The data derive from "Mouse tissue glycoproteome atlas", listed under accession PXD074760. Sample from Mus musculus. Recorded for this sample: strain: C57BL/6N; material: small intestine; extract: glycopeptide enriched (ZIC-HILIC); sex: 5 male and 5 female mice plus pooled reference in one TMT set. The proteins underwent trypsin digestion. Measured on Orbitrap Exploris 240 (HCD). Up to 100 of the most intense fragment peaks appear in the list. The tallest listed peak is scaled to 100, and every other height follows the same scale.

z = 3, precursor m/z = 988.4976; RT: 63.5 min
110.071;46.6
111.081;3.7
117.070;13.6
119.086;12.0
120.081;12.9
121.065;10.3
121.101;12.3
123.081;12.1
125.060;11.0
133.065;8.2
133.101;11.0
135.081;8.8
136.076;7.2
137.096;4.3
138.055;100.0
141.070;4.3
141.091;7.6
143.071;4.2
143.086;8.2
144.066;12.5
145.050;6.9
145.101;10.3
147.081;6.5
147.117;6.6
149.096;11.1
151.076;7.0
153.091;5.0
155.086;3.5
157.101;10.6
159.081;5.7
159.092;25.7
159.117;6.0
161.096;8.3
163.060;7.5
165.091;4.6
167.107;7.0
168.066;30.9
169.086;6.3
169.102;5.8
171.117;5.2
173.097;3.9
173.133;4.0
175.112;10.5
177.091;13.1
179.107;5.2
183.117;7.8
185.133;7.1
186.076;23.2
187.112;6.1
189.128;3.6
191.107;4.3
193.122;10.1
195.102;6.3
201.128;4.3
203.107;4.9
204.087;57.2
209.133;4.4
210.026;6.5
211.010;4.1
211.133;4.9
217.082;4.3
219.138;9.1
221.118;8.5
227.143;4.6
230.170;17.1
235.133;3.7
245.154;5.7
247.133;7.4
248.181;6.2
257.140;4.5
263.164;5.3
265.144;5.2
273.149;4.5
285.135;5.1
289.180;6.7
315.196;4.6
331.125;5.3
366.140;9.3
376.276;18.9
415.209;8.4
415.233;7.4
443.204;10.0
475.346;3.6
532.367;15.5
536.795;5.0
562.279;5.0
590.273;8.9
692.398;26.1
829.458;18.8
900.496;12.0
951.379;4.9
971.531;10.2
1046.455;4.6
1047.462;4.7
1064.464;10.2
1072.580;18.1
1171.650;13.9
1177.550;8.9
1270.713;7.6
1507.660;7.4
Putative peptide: TGFHFC(+57.02)GGSLISENWVVTAAHC(+57.02)GVK(+229.16)
How sure: high
Modifications: carbamidomethylation on C6, carbamidomethylation on C22 and a TMT 6/10/11-plex tag on K25
Precursor mass error: +9.7 ppm
Intensity explained: 33%
Measured neutral mass: 2962.471 Da
Order not fixed by the main ion series: T1-H4, C6-S9, S12-N14
Assigned peaks:
- imm H, 110.071
- imm F, 120.081
- imm W, 159.092
- intact tag, 230.170
- int(SEN), 331.125
- y1, 376.276
- a4, 415.209
- y5++, 415.233
- b4, 443.204
- y2, 475.346
- y3, 532.367
- y8++, 536.795
- a5, 562.279
- b5, 590.273
- y4, 692.398
- y5, 829.458
- y6, 900.496
- b9, 951.379
- y7, 971.531
- b10-H2O, 1046.455
- b10-H2O iso1, 1047.462
- b10, 1064.464
- y8, 1072.580
- y9, 1171.650
- b11, 1177.550
- y10, 1270.713
- b14, 1507.660